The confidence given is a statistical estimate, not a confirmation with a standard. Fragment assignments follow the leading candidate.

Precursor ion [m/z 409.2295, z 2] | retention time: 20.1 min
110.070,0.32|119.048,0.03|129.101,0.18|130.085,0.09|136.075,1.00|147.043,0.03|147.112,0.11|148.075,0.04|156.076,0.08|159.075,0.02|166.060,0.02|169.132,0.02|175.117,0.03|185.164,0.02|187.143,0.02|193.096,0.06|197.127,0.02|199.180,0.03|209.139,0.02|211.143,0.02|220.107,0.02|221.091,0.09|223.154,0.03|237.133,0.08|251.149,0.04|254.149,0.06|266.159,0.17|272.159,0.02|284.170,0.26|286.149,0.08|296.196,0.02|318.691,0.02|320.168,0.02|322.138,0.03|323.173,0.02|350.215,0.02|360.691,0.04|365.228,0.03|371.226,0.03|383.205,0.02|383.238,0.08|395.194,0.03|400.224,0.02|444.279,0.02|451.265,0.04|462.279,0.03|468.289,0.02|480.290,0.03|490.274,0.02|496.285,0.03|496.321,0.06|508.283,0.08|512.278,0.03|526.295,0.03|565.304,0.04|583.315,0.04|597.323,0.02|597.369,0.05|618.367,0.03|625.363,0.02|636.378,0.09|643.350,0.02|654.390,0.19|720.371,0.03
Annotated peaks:
y1 +K: 147.112
y2 +H: 284.170
y3 +V: 383.238
y4 +L: 496.321
y5 +T: 597.369
y6 +G: 654.390
b2 +YG: 221.091
b3 +T: 322.138
y1-H2O: 129.101
y1-NH3: 130.085
y2-H2O: 266.159
y3-H2O: 365.228
y6-H2O: 636.378
y6-H2O++: 318.691
a2: 193.096
precursor-H2O++: 400.224
int. GT: 159.075
int. VH-CO: 209.139
int. VH: 237.133
int. GTL-H2O: 254.149
int. GTL: 272.159
int. LVH: 350.215
int. GTLV: 371.226
int. TLVH: 451.265
immonium H: 110.070
immonium Y: 136.075
Sequence: YGTLVHK (prob. 0.99)
Calculated monoisotopic mass: 816.4494 Da
Precursor mass error: -6.0 ppm
Share of listed intensity explained: 73%
Backbone bonds with an ion: 6 of 6
Protein: Cyclic nucleotide-binding protein (Fjoh_1740, A5FJ47)
Residues: 158-164
Taxon: Flavobacterium johnsoniae
Likely co-fragmented peptide: REPISHIM(ox)TK [z=3] - b2 286.149, y3 395.194, b4 496.285, b5 583.315, b6 720.371

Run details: Biological source: Flavobacterium johnsoniae UW101. Experimental condition: strain: UW101; material: soluble fraction; extract: SDS-PAGE gel bands, trypsin digest. Peptides were generated by digestion with trypsin. MS/MS acquired on Orbitrap Fusion Lumos.